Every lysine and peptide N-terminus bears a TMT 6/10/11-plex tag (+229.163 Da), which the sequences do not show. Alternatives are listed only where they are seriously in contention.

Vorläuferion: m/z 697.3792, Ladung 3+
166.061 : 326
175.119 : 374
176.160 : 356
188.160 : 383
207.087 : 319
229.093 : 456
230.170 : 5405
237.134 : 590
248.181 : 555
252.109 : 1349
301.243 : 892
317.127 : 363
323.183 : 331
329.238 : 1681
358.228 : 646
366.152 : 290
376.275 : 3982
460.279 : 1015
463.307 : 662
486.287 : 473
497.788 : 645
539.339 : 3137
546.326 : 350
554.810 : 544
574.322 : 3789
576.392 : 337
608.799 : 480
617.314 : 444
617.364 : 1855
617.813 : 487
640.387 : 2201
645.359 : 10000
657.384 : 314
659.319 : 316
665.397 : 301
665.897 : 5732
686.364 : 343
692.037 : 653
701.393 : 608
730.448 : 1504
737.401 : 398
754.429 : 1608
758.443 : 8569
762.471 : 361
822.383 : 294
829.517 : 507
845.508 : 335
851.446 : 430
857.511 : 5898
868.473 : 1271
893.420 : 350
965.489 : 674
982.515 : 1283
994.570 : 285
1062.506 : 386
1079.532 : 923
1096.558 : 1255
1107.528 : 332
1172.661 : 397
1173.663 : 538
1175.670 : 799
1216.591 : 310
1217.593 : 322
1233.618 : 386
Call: VMNAIVHNNNNTYK, 99%
Modified residues: only the fixed ones; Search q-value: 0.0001; Source protein: Copia protein (GIP, P04146); Order not fixed by the main ion series: none
Assignments: 376.275: y1; 539.339: y2; 640.387: y3; 754.429: y4; 868.473: y5; 982.515: y6; 1096.558: y7; 1233.618: y8; 617.314: y8^2+; 329.238: b1; 460.279: b2; 574.322: b3; 645.359: b4; 758.443: b5; 857.511: b6; 994.570: b7; 497.788: b7^2+; 554.810: b8^2+; 737.401: y4-NH3; 851.446: y5-NH3; 965.489: y6-NH3; 1079.532: y7-NH3; 1216.591: y8-NH3; 608.799: y8-NH3^2+; 301.243: a1; 546.326: a3; 617.364: a4; 730.448: a5; 829.517: a6; 229.093: int NN; 237.134: int VH; 252.109: int HN; 317.127: int MNA; 366.152: int HNN; 230.170: tag ion; 617.813: y8^2+ iso1; 1217.593: y8-NH3 iso1

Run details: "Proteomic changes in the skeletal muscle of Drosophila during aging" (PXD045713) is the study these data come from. The sample was taken from Drosophila melanogaster. Sample conditions: run type: fraction series; strain: w1118; material: thorax (skeletal muscle), male; mixed conditions: age 1 week and 8 weeks; fraction: 6. The proteins had been digested by trypsin. The mass spectrometer used was Orbitrap Fusion, with HCD as the fragmentation method.